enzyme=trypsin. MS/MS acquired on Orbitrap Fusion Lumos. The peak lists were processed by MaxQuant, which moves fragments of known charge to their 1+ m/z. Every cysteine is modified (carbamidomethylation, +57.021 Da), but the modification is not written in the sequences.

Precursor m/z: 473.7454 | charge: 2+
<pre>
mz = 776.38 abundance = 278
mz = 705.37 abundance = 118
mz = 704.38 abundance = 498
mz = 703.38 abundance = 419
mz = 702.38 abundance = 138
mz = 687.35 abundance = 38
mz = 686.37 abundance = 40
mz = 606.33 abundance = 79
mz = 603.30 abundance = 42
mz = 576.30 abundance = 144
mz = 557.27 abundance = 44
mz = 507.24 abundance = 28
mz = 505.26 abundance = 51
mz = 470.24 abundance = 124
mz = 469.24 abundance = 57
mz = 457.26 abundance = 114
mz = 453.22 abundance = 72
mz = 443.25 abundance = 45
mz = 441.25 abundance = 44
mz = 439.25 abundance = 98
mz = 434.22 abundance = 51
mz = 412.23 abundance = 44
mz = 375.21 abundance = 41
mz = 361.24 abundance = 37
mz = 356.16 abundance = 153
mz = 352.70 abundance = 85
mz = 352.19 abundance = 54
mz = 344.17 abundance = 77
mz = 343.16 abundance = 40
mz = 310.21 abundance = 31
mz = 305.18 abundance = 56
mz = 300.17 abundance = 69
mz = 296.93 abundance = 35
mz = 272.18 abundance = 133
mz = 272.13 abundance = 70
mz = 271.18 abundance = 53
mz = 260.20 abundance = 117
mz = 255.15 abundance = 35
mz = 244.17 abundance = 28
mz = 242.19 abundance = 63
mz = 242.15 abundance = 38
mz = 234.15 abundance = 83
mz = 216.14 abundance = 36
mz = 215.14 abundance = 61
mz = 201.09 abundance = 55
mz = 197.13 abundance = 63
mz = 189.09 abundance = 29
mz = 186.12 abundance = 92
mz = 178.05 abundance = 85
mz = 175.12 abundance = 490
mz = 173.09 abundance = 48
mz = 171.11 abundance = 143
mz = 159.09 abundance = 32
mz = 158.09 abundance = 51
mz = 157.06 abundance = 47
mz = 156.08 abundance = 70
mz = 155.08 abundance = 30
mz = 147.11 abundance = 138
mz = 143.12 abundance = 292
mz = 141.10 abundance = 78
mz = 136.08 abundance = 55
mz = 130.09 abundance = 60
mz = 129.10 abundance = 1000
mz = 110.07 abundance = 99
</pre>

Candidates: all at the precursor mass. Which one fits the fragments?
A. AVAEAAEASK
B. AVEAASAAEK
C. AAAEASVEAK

Choice A (AVAEAAEASK). b and y ions matched in the spectrum: 9 for A, 5 for B and 2 for C.

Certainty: confident, 99%
Peak annotations: [(129.10, "y1-H2O"), (130.09, "y1-NH3"), (143.12, "a2"), (147.11, "y1"), (171.11, "b2"), (216.14, "y2-H2O"), (234.15, "y2"), (242.15, "b3"), (272.13, "internal AEA"), (305.18, "y3"), (343.16, "internal AEAA"), (344.17, "y7-H2O 2+"), (434.22, "y4"), (505.26, "y5"), (576.30, "y6"), (776.38, "y8")]